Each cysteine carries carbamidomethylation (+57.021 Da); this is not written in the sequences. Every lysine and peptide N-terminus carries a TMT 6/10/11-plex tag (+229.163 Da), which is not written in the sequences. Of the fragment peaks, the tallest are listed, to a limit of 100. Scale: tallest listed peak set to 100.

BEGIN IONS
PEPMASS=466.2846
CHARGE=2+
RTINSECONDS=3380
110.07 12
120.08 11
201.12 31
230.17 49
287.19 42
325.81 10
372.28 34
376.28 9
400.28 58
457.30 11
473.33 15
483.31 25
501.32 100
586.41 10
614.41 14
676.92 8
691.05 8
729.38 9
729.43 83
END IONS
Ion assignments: b1 = 287.19 | b2 = 400.28 | b3 = 501.32 | b4 = 614.41 | b5 = 729.43 | b3-H2O = 483.31 | a2 = 372.28 | a3 = 473.33 | a4 = 586.41 | whole tag = 230.17
Candidate: GITIDIA 95%
Chemical formula: C39[13C]4H75N8[15N]O13 | Calculated monoisotopic mass: 930.5589 Da | Error: -4.5 ppm | Share of listed intensity explained: 79% | Bond coverage: 5 of 6 | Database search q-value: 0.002 | Observed mass: 930.555 Da | Termini: one end was not made by the enzyme | Order taken from the database: I6-A7

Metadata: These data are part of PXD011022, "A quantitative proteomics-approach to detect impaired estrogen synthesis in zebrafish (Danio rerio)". Species of origin: Danio rerio. The sample: material: liver; time: 21 days exposure. enzyme=trypsin. The mass spectrometer was Q Exactive.